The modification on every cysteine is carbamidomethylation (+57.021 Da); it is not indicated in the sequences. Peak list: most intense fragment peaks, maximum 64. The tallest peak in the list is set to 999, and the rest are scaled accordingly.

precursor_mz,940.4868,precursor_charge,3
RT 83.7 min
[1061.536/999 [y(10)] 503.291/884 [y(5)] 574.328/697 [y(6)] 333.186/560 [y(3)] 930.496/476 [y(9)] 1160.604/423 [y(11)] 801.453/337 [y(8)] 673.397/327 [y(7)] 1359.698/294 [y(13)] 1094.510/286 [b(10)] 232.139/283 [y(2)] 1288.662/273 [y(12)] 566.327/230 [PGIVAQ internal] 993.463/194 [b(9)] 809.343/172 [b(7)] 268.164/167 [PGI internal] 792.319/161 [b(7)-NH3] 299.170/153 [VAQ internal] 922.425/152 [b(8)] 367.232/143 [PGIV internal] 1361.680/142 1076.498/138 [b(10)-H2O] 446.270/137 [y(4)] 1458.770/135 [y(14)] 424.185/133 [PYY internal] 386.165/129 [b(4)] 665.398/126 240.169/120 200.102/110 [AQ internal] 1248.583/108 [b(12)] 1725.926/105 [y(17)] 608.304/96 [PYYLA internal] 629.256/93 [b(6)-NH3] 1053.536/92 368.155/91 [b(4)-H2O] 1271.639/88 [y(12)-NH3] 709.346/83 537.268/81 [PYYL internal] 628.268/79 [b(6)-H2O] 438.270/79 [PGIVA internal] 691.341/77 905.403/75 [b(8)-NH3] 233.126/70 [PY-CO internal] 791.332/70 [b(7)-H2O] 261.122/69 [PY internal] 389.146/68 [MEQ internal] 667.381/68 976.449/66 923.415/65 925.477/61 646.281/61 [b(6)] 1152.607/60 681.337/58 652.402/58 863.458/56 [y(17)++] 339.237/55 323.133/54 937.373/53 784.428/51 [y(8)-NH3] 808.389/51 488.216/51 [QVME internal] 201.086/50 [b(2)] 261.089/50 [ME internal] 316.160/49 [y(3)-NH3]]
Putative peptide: EAANPYYLATPGIVAQVMEQVAGLTGR 99%
Mods: none | Molecular formula: C125H199N33O39S | Calculated mass: 2818.4324 Da | Precursor mass error: +2.2 ppm | Bonds covered: 21 of 26 | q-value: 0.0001 | Observed mass: 2818.439 Da

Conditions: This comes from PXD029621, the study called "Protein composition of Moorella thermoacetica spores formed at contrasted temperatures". The specimen is from Moorella thermoacetica ATCC 39073. Recorded for this sample: strain: ATCC 39073; material: spores; treatment: sporulation at 55 °C; medium: meat liver agar; extract: total spore protein extract. Protease: trypsin. Acquired on Exactive Plus with HCD.